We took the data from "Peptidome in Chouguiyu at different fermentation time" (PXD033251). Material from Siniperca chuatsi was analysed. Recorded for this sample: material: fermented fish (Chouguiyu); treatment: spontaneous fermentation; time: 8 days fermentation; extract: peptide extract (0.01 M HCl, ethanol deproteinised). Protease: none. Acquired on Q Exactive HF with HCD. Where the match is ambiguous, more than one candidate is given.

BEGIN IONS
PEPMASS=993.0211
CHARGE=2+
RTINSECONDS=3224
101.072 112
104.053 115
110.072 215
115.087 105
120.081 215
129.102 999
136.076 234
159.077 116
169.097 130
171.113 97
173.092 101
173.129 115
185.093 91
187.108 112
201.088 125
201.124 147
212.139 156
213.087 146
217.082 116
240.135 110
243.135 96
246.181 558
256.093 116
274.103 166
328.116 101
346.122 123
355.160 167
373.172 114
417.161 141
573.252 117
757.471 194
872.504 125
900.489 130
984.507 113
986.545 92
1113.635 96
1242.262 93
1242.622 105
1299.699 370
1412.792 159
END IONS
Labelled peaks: y(2)+ +VK (246.181), y(6)+ (757.471), y(7)+ +D (872.504), y(9)+ +QI (1113.635), y(11)+ +GE (1299.699), y(12)+ +L (1412.792), b(3)+ +ADS (274.103), b(4)+ +V (373.172), b(6)+ +AE (573.252), y(1)-H2O+ (129.102), b(3)-H2O+ (256.093), b(4)-H2O+ (355.160), a(2)+ (159.077), prec-NH3++ (984.507), immonium Q (101.072)
Top hit: ADSVAELGEQIDNLQRVK
Assignment confidence: fairly high
PTMs: none | Monoisotopic mass: 1984.0225 Da | Error: +2.6 ppm | Matched intensity: 52% | Residues the ladder does not order: A1-S3, A5-E6, G8-E9, Q10-I11, N13-R16, V17-K18